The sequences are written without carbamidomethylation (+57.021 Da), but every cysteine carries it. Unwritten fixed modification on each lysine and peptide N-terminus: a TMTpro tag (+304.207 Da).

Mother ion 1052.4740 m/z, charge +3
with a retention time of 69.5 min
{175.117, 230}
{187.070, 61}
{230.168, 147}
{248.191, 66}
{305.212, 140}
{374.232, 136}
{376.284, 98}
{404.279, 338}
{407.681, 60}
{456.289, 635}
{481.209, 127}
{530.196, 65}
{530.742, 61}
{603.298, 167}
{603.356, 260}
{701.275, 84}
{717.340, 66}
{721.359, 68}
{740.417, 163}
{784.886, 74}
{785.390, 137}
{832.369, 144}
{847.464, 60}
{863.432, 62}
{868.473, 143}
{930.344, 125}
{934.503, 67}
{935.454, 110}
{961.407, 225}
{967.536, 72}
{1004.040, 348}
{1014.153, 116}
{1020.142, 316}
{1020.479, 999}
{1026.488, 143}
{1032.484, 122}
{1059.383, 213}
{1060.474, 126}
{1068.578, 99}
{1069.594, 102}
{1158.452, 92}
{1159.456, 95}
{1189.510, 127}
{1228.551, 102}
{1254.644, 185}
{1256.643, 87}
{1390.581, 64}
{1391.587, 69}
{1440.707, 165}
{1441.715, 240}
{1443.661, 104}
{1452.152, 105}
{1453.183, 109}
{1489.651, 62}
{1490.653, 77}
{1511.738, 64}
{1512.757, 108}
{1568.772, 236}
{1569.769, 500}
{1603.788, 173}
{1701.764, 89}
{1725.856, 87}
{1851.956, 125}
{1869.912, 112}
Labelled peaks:
m/z 175.117: y1
m/z 456.289: y4
m/z 603.356: y5
m/z 740.417: y6
m/z 868.473: y7
m/z 967.536: y8
m/z 1068.578: y9
m/z 1254.644: y11
m/z 1440.707: y13
m/z 1511.738: y14
m/z 1568.772: y15
m/z 784.886: y15++
m/z 701.275: b4
m/z 930.344: b7
m/z 1059.383: b8
m/z 1158.452: b9
m/z 603.298: b4-H3PO4
m/z 717.340: b6-H3PO4
m/z 832.369: b7-H3PO4
m/z 961.407: b8-H3PO4
m/z 1060.474: b9-H3PO4
m/z 1189.510: b10-H3PO4
m/z 1390.581: b13-H3PO4
m/z 1489.651: b14-H3PO4
m/z 305.212: whole tag
m/z 785.390: y15++ isotope
m/z 1159.456: b9 isotope
m/z 1391.587: b13-H3PO4 isotope
m/z 1441.715: y13 isotope
m/z 1490.653: b14-H3PO4 isotope
Assignment: S[Phospho]GGDGGDEVEGSGVGAGEGETVQHFPLAR, 0.99
Molecular formula: C122[13C]7H201N36[15N]2O52P; Share of listed intensity explained: 46%; Bond coverage: 15 of 28; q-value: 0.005; Protein match: Zinc finger and BTB domain-containing protein 10 (ZBTB10, Q96DT7); Residues: 210-238; Observed mass: 3154.400 Da

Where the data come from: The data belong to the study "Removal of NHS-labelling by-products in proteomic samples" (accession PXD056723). Organisms in this study: Homo sapiens and Bos taurus. The sample: strain: Expi293; material: cell line tryptic peptides; treatment: pooled quench conditions; extract: phosphopeptide enriched (Zr IMAC); pooled channels: Tris, hydroxylamine, methylamine quench. Protein cleavage by trypsin. Instrument: Orbitrap Ascend; fragmentation: HCD.